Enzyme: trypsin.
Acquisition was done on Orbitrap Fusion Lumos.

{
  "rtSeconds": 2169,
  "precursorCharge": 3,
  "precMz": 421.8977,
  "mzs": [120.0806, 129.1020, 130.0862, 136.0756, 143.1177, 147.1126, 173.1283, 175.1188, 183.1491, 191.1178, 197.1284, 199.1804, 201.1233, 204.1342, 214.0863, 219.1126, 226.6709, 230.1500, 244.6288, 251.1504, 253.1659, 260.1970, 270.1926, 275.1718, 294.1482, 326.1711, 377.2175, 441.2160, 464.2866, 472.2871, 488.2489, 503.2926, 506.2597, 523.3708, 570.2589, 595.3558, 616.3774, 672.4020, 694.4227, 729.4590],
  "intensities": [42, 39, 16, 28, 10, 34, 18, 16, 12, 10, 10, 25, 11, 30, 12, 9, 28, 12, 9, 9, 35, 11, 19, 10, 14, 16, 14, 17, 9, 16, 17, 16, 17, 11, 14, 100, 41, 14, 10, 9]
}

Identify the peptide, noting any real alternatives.
LRPIDVEFM(ox)K
How sure: near certain

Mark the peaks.
147.1126: y_1; 294.1482: y_2; 441.2160: y_3; 570.2589: y_4; 270.1926: b_2; 595.3558: b_5; 694.4227: b_6; 129.1020: y_1-H2O; 130.0862: y_1-NH3; 230.1500: y_2-CH4SO; 377.2175: y_3-CH4SO; 506.2597: y_4-CH4SO; 253.1659: b_2-NH3; 175.1188: b_3-H2O++; 326.1711: internal PID; 120.0806: immonium F